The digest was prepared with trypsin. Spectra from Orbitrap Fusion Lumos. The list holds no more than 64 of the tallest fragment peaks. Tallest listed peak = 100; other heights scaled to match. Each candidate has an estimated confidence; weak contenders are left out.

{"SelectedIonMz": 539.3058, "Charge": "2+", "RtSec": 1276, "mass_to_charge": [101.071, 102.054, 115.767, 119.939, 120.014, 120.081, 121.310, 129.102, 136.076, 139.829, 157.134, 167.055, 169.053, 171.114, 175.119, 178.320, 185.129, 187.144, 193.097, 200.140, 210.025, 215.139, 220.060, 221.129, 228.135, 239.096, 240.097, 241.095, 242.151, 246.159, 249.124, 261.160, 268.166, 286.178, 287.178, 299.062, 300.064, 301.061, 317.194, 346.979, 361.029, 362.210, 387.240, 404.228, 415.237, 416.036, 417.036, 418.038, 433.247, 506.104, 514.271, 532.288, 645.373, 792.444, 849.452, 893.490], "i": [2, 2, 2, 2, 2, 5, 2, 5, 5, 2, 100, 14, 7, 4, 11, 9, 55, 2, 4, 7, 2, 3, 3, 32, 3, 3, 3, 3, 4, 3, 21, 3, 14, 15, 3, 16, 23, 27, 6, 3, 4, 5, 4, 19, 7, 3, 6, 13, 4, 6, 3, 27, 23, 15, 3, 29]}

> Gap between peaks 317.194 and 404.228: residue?
The interval measures 87.034 and matches serine (S), residue mass 87.032.

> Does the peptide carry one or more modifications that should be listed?
No reportable modification.

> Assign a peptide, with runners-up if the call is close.
1. AITFLQSAAR - 0.99

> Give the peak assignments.
175.119 y1, 246.159 y2, 317.194 y3, 404.228 y4, 532.288 y5, 645.373 y6, 792.444 y7, 893.490 y8, 185.129 b2, 286.178 b3, 433.247 b4, 514.271 y5-H2O, 268.166 b3-H2O, 415.237 b4-H2O, 157.134 a2, 187.144 int(IT-CO), 215.139 int(IT), 221.129 int(TF-CO), 242.151 int(LQ), 249.124 int(TF), 261.160 int(FL), 362.210 int(ITF), 101.071 imm Q, 120.081 imm F

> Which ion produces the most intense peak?
What appears at m/z 157.134 is a2, namely the first 2 residues (AI), charge 1+, minus CO.

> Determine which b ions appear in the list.
b2, b3 and b4.

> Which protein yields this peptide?
Replication factor C subunit 4 (rfc4.L, Q76LD2), residues 240 to 249.